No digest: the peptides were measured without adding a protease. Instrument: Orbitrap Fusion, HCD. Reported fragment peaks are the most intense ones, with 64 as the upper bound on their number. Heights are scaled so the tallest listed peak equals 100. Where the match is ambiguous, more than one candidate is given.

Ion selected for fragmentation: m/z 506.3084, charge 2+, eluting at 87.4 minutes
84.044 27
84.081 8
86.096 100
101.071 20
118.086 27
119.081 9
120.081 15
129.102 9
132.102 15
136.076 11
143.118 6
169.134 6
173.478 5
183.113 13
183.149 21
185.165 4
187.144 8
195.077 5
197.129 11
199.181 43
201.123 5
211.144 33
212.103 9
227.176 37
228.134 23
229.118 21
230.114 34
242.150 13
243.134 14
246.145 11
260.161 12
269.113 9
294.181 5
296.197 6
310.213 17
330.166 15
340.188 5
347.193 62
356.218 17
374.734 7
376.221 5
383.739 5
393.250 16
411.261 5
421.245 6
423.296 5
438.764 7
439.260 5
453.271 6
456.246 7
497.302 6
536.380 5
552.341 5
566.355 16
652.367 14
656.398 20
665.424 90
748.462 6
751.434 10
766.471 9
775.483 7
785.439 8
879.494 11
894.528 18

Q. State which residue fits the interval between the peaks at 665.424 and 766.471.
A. Gap of 101.047 observed, consistent with residue mass 101.048 for threonine (T).

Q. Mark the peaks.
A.
84.044: imm. E-H2O
86.096: imm. L/I
101.071: imm. Q
118.086: y1
183.113: int(VT-H2O)
183.149: int(PL-CO)
199.181: a2
201.123: int(VT)
211.144: int(PL)
212.103: int(TQ-H2O)
227.176: b2
228.134: y2-H2O
229.118: y2-NH3
230.114: int(TQ)
243.134: int(LE)
246.145: y2
310.213: int(PLV)
330.166: y3-NH3
340.188: int(LEP)
347.193: y3
356.218: b3
411.261: int(PLVT)
453.271: b4
497.302: prec-H2O++
566.355: b5
656.398: y6
665.424: b6
748.462: b7-H2O
766.471: b7
785.439: y7
894.528: b8

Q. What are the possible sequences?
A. LLEPLVTQV, probability 99%

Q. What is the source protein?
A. Catenin alpha-1 (CTNNA1, P35221), residues 28 to 36; number of other genes with the same peptide: 1.

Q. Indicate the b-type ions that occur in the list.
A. b2, b3, b4, b5, b6, b7 and b8.